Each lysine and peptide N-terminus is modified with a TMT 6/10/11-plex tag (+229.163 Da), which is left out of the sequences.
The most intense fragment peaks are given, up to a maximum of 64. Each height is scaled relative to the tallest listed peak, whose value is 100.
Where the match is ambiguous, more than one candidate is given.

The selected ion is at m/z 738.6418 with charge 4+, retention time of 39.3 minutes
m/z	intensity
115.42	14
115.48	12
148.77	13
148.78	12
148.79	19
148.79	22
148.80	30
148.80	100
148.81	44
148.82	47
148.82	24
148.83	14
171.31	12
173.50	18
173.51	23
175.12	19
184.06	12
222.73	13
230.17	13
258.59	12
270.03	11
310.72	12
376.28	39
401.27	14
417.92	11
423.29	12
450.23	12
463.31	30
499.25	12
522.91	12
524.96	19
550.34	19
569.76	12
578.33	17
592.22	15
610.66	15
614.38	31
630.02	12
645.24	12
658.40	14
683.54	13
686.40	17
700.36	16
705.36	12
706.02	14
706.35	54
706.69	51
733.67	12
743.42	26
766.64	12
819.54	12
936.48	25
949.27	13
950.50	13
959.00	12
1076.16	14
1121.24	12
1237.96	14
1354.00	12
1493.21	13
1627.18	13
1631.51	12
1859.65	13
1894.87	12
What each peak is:
y1 +K: 376.28
y2 +S: 463.31
y3 +D: 578.33
y6 +TEQ: 936.48
b3++ +KVD: 401.27
b6++ +NAL: 550.34
b7++ +Q: 614.38
b9++ +SG: 686.40
b10++ +N: 743.42
b14++: 959.00
b14-NH3++: 950.50
intact tag: 230.17
Proposed peptide: KVDNALQSGNSQESVTEQDSK (secure)
Modified residues: only the fixed ones | Theoretical neutral mass: 2950.5452 Da | Share of listed intensity explained: 21% | Backbone bonds with an ion: 10 of 20 | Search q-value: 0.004 | Precursor neutral mass: 2950.538 Da

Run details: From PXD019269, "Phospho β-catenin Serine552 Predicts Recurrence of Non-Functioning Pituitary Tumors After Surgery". The biological source of the sample is Homo sapiens. Phosphoproteomic comparison of non-functioning pituitary neuroendocrine tumours grouped as non-invasive/non-recurrent, invasive and recurrent, aiming to find phosphorylation markers of recurrence after surgery. Tumour lysates were pooled per subgroup, TMT 4-plex labelled, combined, fractionated into 12 fractions and each fraction run in duplicate. The proteins had been digested by trypsin. Acquired on LTQ Orbitrap with HCD.